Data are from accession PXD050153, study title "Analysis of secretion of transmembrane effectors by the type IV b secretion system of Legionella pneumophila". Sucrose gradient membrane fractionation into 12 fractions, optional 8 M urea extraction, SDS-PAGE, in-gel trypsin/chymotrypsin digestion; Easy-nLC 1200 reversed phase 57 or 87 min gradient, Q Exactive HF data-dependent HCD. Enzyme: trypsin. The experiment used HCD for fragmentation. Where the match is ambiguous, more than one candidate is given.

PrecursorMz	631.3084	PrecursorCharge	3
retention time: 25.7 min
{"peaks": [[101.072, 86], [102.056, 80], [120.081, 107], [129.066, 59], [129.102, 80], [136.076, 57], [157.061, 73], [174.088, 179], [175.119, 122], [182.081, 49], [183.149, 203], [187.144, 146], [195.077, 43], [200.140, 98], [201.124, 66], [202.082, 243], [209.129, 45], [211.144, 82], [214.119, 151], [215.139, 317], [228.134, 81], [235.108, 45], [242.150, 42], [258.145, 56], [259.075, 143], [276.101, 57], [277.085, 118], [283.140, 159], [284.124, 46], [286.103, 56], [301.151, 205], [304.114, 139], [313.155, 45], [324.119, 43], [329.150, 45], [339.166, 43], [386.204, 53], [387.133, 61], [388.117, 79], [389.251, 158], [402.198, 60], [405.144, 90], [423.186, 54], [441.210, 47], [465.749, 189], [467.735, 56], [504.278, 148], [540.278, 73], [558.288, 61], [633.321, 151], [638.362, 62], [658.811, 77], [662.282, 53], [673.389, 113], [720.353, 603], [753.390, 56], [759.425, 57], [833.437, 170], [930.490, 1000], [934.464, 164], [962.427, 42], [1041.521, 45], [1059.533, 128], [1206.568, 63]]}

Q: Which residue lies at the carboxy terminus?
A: That is arginine (R).

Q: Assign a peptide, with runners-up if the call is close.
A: NSVTGVQM[+15.9949]EPLSEDTLR - 99%

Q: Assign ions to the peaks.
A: 101.072 immonium Q, 102.056 immonium E, 174.088 a2, 175.119 y1, 183.149 int. PL-CO, 187.144 int. TL-CO, 200.140 int. VQ-CO, 201.124 int. VT, 202.082 b2, 211.144 int. PL, 215.139 int. TL, 228.134 int. VQ, 258.145 int. VTG, 259.075 int. M[+15.9949]E-H2O, 276.101 int. QM[+15.9949], 277.085 int. M[+15.9949]E, 283.140 b3-H2O, 284.124 b3-NH3, 301.151 b3, 386.204 int. TGVQ, 387.133 int. QM[+15.9949]E-H2O, 389.251 y3, 402.198 b4, 405.144 int. QM[+15.9949]E, 441.210 b5-H2O, 465.749 y8++, 504.278 y4, 540.278 b6-H2O, 558.288 b6, 633.321 y5, 658.811 y11-H2O++, 720.353 y6, 833.437 y7, 930.490 y8, 962.427 b9, 1041.521 y9-H2O, 1059.533 y9, 1206.568 y10

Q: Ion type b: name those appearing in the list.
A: b2, b3, b4, b6 and b9.